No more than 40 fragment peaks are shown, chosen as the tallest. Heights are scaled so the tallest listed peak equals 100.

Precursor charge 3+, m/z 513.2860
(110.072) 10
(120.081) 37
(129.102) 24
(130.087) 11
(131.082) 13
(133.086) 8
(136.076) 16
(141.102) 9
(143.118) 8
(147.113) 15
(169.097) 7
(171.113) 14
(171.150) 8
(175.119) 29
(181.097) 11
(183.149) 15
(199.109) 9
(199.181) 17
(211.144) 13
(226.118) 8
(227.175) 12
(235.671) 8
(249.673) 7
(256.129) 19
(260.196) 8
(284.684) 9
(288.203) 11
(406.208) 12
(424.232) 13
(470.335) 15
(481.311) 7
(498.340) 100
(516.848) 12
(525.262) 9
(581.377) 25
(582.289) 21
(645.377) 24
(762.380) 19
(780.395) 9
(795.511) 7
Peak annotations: 131.08 a1; 141.10 internal PA-CO; 169.10 internal PA; 171.11 internal PT-CO; 175.12 y1; 181.10 internal PT-H2O; 183.15 internal PL-CO; 199.11 internal PT; 199.18 internal LI-CO; 211.14 internal PL; 226.12 internal PAG; 227.18 internal LI; 249.67 y4 2+; 256.13 b2; 288.20 y2; 481.31 y4-NH3; 498.34 y4; 525.26 b5; 581.38 y5-CH4SO; 582.29 b6; 645.38 y5; 762.38 b8-H2O; 780.40 b8; 795.51 y7-CH4SO
Top hit: (cam)-TPTPAGPTIM(ox)PLIR
Assignment confidence: tentative

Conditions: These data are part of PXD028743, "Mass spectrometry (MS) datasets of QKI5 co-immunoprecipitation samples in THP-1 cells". The analysed material came from Homo sapiens. Co-immunoprecipitation of the RNA-binding protein QKI5 from nuclear lysates of THP-1 monocytic leukemia cells, followed by LC-MS/MS, to identify QKI5-interacting proteins. QKI5 pull-downs are compared with an IgG control pull-down. Sample details: strain: THP-1; material: nuclear lysate; treatment: anti-QKI5 immunoprecipitation. Digested with trypsin. The fragmentation method was HCD, and the measurements were made on Q Exactive.